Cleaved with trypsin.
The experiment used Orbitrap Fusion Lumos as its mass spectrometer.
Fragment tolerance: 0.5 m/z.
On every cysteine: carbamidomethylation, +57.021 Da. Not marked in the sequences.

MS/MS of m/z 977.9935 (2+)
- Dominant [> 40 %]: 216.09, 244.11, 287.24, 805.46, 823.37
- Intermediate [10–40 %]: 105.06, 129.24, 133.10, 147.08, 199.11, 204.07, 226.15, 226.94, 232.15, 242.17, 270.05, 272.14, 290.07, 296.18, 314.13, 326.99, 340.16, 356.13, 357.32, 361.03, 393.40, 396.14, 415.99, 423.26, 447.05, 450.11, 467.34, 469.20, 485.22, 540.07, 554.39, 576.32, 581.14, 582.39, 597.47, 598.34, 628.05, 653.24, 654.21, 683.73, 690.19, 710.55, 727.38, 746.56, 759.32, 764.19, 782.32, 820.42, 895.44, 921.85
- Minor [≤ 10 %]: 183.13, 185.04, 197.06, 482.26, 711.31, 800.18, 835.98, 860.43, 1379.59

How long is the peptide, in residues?
17 residues in total.

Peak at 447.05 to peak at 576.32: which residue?
Gap: 129.27 | Match: glutamate (E) | Residue mass: 129.04

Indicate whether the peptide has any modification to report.
Negative.

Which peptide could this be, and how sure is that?
SQACEPSEPEIEIKLPK 99%

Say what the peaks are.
{"b2": 216.09, "y2": 244.11, "b3": 287.24, "y4": 485.22, "y3-NH3": 340.16, "y5": 598.34, "b4": 447.05, "y3": 357.32, "b2-NH3": 199.11, "b3-NH3": 270.05, "y2-H2O": 226.15, "y1": 147.08, "b5": 576.32, "y6": 727.38, "y4-H2O": 467.34, "y12": 1379.59, "b14^2": 800.18}

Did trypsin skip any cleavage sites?
Total missed: 1 (after K14).

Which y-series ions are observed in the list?
y1, y2, y3, y4, y5, y6 and y12.

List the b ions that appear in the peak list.
b2, b3, b4, b5 and b14.